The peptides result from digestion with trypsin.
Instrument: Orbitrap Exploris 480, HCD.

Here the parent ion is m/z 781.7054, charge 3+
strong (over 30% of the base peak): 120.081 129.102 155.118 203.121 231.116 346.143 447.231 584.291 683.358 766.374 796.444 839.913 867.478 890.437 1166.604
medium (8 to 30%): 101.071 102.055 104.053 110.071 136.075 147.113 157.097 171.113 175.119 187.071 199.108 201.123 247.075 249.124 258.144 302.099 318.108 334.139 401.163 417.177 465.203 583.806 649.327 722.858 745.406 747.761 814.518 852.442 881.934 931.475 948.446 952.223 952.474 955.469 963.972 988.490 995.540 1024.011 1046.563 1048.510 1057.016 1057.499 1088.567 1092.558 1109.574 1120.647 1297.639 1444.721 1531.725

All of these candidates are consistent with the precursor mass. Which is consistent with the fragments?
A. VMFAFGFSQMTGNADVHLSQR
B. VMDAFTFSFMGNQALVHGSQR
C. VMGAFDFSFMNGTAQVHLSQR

Best fit: B
Matched b and y ions by option: 3 for A, 22 for B and 4 for C.

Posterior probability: 99%
Explained peaks: Q immonium 101.071, M immonium 104.053, H immonium 110.071, F immonium 120.081, y1 175.119, DA internal 187.071, a2 203.121, b2 231.116, MD internal 247.075, FT internal 249.124, DAF internal 334.139, b3 346.143, b4 417.177, y4 447.231, y11 2+ 583.806, y5 584.291, y12 2+ 649.327, y6 683.358, y13 2+ 722.858, y14 2+ 766.374, y7 796.444, y15 2+ 839.913, y8 867.478, y16 2+ 890.437, y17 2+ 963.972, y9 995.540, y10-NH3 1092.558, y10 1109.574, y11 1166.604, y12 1297.639, y13 1444.721, y14 1531.725